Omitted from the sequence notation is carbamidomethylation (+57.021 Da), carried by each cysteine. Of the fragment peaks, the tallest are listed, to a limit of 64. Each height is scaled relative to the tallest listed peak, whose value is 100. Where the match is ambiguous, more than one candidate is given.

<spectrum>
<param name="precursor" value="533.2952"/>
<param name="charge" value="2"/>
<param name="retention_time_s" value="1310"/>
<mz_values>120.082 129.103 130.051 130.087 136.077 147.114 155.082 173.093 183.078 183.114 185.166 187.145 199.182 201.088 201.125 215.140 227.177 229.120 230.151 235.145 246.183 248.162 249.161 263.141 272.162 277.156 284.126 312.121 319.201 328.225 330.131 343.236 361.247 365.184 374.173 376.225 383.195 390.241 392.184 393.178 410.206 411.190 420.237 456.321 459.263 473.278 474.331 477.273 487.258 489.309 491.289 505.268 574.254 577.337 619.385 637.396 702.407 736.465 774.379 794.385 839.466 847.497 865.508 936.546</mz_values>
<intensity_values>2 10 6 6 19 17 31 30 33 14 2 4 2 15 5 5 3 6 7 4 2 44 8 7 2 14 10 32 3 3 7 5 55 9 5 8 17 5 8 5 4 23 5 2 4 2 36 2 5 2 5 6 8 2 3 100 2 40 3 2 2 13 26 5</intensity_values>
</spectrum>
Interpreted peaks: 129.10 is y1-18, 130.09 is y1-17, 136.08 is imm. Y, 147.11 is y1, 173.09 is a2, 183.08 is b2-18, 187.15 is int LT-28, 199.18 is int IL-28, 201.09 is b2, 201.13 is int EV-28, 215.14 is int LT, 227.18 is int IL, 229.12 is int EV, 230.15 is y2-18, 235.15 is int VY-28, 248.16 is y2, 249.16 is int YI-28, 263.14 is int VY, 277.16 is int YI, 312.12 is b3-18, 319.20 is y5^2+, 328.23 is int ILT, 330.13 is b3, 343.24 is y3-18, 361.25 is y3, 374.17 is int EVY-18, 376.23 is int VYI, 390.24 is int YIL, 392.18 is int EVY, 411.19 is b4-18, 456.32 is y4-18, 474.33 is y4, 489.31 is int VYIL, 491.29 is int YILT, 505.27 is int EVYI, 574.25 is b5-18, 619.39 is y5-18, 637.40 is y5, 736.47 is y6, 847.50 is y7-18, 865.51 is y7, 936.55 is y8
Interpretation: EAEVYILTK (confident)
PTMs: none
Elemental formula: C49H80N10O16
Calculated mass: 1064.5754 Da
Precursor mass error: +0.4 ppm
Share of listed intensity explained: 83%
Bond coverage: 8 of 8
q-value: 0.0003
Residues the ladder does not order: none

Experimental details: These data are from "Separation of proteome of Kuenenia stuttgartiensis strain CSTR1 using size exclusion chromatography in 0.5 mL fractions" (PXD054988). Species of origin: Candidatus Kuenenia stuttgartensis. Sample conditions: run type: fraction series; strain: CSTR1; material: cell extract; extract: size exclusion fraction F18 (0.5 mL); fraction: F18. Enzyme: trypsin. Acquisition details: instrument Orbitrap Fusion, fragmentation HCD.